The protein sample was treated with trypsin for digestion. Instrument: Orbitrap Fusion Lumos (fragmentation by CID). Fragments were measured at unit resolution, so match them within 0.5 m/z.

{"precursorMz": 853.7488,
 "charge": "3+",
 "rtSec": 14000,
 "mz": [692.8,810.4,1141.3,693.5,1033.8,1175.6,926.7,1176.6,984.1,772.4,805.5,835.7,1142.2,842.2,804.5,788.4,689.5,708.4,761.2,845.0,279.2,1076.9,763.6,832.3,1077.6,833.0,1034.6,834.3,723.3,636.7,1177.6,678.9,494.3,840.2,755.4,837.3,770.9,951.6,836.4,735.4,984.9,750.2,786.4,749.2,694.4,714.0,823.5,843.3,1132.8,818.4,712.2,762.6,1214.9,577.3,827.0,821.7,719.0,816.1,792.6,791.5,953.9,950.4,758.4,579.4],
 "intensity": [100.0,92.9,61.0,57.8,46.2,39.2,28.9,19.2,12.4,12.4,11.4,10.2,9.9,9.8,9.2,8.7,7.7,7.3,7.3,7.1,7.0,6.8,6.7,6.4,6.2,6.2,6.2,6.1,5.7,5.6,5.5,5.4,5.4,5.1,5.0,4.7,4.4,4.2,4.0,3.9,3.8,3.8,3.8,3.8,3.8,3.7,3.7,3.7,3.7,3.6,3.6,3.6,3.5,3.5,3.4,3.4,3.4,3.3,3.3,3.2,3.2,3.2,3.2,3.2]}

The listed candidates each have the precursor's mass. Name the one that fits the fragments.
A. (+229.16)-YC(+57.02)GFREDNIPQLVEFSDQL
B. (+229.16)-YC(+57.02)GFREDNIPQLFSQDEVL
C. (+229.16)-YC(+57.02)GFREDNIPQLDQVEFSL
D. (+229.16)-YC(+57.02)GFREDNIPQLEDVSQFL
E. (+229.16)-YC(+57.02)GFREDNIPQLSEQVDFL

Option D. Matched b and y ions: 8 for A, 8 for B, 8 for C, 16 for D and 12 for E.

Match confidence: firm
Annotation:
ion	m/z
y_2+ +FL	279.2
y_4+ +SQ	494.3
y_6+ +DV	708.4
y_7+ +E	837.3
y_8+ +L	950.4
y_10+ +PQ	1175.6
b_9++	692.8
b_11++ +PQ	805.5
b_13++ +LE	926.7
b_14++ +D	984.1
b_15++ +V	1033.8
b_17++ +SQ	1141.3
y_10+ isotope	1176.6